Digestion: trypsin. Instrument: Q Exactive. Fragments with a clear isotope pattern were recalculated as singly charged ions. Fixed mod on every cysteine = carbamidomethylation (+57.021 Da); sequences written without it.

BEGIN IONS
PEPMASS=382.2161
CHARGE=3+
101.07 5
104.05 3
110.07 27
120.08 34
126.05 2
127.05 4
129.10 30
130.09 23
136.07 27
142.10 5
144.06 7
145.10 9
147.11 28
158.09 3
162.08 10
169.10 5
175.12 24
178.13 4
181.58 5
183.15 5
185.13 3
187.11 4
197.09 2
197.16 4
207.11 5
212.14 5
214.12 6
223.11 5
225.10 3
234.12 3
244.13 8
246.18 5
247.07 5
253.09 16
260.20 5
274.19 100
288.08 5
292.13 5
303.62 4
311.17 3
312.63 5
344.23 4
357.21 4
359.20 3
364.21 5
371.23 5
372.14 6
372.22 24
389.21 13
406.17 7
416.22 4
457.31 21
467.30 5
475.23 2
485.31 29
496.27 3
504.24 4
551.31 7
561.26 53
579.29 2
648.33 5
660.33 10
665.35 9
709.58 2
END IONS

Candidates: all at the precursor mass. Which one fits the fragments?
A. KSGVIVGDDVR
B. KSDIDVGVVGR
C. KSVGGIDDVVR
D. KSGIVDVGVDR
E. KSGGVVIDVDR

A: KSGVIVGDDVR. Count the b and y ions that match: 8 for A, 1 for B, 3 for C, 4 for D and 3 for E.

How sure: 0.99
Ions assigned:
| m/z | ion |
|---|---|
| 158.09 | y_1-NH3 |
| 175.12 | y_1 |
| 244.13 | internal-SGV |
| 274.19 | y_2 |
| 288.08 | internal-GDD |
| 344.23 | a_4 |
| 357.21 | internal-SGVI |
| 372.22 | b_4 |
| 389.21 | y_3 |
| 457.31 | a_5 |
| 467.30 | b_5-H2O |
| 485.31 | b_5 |
| 504.24 | y_4 |
| 561.26 | y_5 |
| 660.33 | y_6 |